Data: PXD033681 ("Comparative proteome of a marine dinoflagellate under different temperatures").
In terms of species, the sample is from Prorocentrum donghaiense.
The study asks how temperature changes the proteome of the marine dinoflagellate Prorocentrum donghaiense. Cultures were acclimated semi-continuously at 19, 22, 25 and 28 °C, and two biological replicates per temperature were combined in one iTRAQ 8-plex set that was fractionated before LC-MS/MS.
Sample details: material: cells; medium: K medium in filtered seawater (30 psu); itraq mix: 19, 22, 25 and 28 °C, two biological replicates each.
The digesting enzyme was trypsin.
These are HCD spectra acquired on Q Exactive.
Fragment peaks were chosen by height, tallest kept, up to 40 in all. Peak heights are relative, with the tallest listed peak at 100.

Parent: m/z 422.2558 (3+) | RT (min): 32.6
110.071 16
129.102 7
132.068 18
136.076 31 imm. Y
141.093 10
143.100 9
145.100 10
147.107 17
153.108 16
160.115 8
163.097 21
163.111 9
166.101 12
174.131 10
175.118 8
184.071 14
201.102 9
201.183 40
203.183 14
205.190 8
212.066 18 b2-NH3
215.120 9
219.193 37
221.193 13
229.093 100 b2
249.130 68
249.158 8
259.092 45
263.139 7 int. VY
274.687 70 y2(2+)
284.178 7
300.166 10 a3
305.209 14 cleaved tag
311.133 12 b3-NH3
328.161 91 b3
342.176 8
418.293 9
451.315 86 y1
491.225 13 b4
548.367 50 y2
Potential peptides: {"NNVYLLPK[iTRAQ8plex]": "very strong"}
Theoretical neutral mass: 1263.7494 Da | Error: -3.0 ppm | Share of listed intensity explained: 52% | Cleavages seen: 5 of 7 | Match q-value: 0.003 | Stretches of unproven order: none